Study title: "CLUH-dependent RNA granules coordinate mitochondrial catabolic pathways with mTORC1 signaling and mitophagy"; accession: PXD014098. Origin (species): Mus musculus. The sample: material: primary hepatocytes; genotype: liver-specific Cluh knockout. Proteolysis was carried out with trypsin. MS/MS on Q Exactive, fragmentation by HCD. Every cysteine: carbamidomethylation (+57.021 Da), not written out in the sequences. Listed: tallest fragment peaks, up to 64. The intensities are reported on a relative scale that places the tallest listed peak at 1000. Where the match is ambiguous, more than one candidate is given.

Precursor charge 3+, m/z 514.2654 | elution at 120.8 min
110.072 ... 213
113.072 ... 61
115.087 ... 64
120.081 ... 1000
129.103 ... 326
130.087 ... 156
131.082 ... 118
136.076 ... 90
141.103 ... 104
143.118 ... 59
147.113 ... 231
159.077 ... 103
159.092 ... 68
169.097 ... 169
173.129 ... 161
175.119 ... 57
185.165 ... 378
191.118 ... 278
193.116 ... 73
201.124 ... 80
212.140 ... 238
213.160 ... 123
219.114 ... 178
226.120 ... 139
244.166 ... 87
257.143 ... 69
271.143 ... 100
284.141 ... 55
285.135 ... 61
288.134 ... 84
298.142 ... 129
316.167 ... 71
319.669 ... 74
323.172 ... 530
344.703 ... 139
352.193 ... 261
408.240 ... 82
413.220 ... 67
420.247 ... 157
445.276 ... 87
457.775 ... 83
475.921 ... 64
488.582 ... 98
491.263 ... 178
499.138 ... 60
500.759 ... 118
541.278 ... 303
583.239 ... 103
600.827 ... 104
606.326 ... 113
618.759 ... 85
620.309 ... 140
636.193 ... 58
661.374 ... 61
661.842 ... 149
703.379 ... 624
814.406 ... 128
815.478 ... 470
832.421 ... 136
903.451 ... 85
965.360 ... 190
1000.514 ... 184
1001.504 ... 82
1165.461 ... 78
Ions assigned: immonium F at 120.081 | y1-H2O at 129.103 | y1-NH3 at 130.087 | int AP-CO at 141.103 | y1 at 147.113 | immonium W at 159.092 | int AP at 169.097 | a2 at 191.118 | b2 at 219.114 | int PQ at 226.120 | int PW at 284.141 | int PAE at 298.142 | b3 at 316.167 | int PPQ at 323.172 | y6++ at 352.193 | b4 at 413.220 | y4 at 420.247 | int PPQPA at 491.263 | y9++ at 500.759 | b5 at 541.278 | y5 at 606.326 | int PPQPAE at 620.309 | y12++ at 661.842 | y6 at 703.379 | y7-H2O at 814.406 | y7 at 832.421 | y8 at 903.451 | y9 at 1000.514
First choice: FAPPQPAEPWSSVK
ID confidence: 99%
Other contenders: none in contention
PTMs: none; Formula: C73H105N17O20; Mass error: +1.4 ppm; Explained intensity: 60%; Cleavages seen: 10 of 13; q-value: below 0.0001; Measured neutral mass: 1539.774 Da; Residues whose order the peaks leave open: F1-A2, S11-V13